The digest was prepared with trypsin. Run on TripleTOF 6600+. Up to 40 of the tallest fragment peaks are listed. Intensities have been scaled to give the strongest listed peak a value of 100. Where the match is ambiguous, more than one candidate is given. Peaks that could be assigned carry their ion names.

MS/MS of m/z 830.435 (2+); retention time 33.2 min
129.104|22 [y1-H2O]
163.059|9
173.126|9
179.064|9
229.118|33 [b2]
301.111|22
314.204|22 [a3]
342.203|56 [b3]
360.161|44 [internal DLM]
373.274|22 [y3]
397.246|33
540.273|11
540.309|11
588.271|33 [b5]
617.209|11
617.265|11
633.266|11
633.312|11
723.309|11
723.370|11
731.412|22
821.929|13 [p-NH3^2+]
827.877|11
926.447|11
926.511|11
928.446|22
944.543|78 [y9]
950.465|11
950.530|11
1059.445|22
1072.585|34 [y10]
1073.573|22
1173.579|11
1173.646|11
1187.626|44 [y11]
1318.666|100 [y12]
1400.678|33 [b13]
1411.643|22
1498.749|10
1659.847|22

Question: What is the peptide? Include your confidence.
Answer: LDLMDQGTNALDILK - 99%

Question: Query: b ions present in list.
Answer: b2, b3, b5 and b13.